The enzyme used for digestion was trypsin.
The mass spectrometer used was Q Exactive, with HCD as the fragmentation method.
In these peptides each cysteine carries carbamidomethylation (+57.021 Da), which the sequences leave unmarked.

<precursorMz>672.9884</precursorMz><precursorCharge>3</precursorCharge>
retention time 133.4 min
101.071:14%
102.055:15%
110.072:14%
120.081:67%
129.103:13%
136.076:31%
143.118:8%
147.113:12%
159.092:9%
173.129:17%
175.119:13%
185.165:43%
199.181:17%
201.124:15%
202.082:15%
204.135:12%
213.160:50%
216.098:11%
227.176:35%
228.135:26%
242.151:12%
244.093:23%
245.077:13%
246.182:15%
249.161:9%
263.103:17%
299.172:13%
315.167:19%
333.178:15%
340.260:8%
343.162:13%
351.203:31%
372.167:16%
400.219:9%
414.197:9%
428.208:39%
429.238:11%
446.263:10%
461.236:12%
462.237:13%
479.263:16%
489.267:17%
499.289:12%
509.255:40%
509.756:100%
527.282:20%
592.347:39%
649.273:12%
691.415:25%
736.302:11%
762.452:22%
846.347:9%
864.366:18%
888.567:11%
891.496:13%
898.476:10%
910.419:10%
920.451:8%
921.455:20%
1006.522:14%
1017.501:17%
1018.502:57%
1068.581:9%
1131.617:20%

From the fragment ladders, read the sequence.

The neutral mass is 2015.943 Da for the 3+ precursor at m/z 672.9884.

The y series goes from the C-terminus, and its starting value is water plus a proton (19.018):
y1 147.113: +128.095 = K
y2 204.135: +57.022 = G
y3 351.203: +147.068 = F
y4 479.263: +128.060 = Q
y5 592.347: +113.084 = L/I
y6 691.415: +99.068 = V
y7 762.452: +71.037 = A
y8 891.496: +129.044 = E
y9 1006.522: +115.026 = D
Gap from the last y ion to MH+: 1010.43 = a gap (residues unknown)

Take a proton (1.007) as the start and read the b series from the N-terminus:
b(n) 372.167: +371.160 = a gap (residues unknown)
b(n) 649.273: +277.106 = possibly N + Y (order not shown)
b(n) 736.302: +87.029 = S
b(n) 864.366: +128.064 = Q

Joining the ladders at b 864.366 and y 1006.522: 147.07 = F

These singly charged ions give only part of the sequence: (371.160 Da)(277.106 Da)SQFDEAVLQFGK. Mass does not tell L from I, so L stands for either.

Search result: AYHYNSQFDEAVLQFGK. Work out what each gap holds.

371.160: AYH, 371.159 by calculation
277.106: YN, 277.106 by calculation
Whole peptide: calculated 2015.938 Da, measured 2015.943.

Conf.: 99%
Assignments:
101.07  immonium Q
102.06  immonium E
110.07  immonium H
120.08  immonium F
129.10  y1-H2O
136.08  immonium Y
147.11  y1
204.14  y2
351.20  y3
372.17  b3
462.24  y4-NH3
479.26  y4
592.35  y5
649.27  b5
691.42  y6
736.30  b6
762.45  y7
846.35  b7-H2O
864.37  b7
891.50  y8
1006.52  y9